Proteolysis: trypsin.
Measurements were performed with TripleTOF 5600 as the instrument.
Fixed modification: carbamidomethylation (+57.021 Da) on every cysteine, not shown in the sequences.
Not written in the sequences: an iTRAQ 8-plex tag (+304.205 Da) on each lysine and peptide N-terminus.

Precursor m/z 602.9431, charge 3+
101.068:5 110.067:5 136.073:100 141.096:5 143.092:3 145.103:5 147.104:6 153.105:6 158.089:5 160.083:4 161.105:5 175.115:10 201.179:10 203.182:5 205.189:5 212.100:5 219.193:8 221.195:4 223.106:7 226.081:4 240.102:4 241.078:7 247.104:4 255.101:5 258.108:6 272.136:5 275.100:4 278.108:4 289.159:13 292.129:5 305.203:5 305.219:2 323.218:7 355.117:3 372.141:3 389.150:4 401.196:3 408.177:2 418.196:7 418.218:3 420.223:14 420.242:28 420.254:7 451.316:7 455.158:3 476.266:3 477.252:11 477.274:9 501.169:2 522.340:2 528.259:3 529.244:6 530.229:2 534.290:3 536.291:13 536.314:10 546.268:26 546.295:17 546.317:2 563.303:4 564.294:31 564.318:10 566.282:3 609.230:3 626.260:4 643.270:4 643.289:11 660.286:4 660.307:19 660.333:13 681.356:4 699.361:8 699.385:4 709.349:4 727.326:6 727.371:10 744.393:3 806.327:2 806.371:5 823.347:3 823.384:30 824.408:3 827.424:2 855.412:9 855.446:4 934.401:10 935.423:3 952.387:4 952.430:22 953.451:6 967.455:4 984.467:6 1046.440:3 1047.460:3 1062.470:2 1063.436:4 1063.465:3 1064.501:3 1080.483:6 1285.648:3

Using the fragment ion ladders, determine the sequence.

The 3+ precursor ion, m/z 602.9431, has neutral mass 1805.807 Da.

Reading from the C-terminal end, the y series starts at water plus a proton (19.018):
y2 289.159: +270.141 = a mass that would fit N + R
y4 546.268: +257.109 = a mass that would fit A + W, or E + Q
y5 660.307: +114.039 = N
y6 823.384: +163.077 = Y
y7 952.430: +129.046 = E
y8 1080.483: +128.053 = Q
Whole peptide (MH+) minus the last y ion: 726.33 = a stretch of undetermined residues

b ladder as read from the N-terminus, with a proton (1.007) as the base:
b1 420.242: +419.235 = perhaps D, after taking off the terminal +304.21
b2 477.252: +57.010 = G
b3 564.294: +87.042 = S
b4 727.371: +163.077 = Y
b5 855.412: +128.041 = Q
b6 984.467: +129.055 = E

Reading, N- to C-terminus: [gap 419.235]GSYQEYN[gap 257.109][gap 270.141] (unresolved stretches are given as masses).

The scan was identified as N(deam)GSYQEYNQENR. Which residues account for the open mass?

419.235: (itraq8)-N(deam), 419.232 by calculation
257.109: QE, 257.101 by calculation
270.141: NR, 270.144 by calculation
The whole peptide comes to 1805.812 Da, against 1805.807 measured.

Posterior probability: 99%
Peak labels: 136.073 imm. Y; 158.089 y1-NH3; 258.108 internal-QE; 272.136 y2-NH3; 289.159 y2; 292.129 internal-YQ; 420.242 b1; 477.252 b2; 528.259 y4-H2O; 529.244 y4-NH3; 536.291 a3; 546.268 y4; 546.295 b3-H2O; 564.294 b3; 643.270 y5-NH3; 660.307 y5; 699.361 a4; 709.349 b4-H2O; 727.371 b4; 806.327 y6-NH3; 823.384 y6; 827.424 a5; 855.412 b5; 934.401 y7-H2O; 952.430 y7; 967.455 b6-NH3; 984.467 b6; 1062.470 y8-H2O; 1063.436 y8-NH3; 1063.465 y8-H2O M+1; 1080.483 y8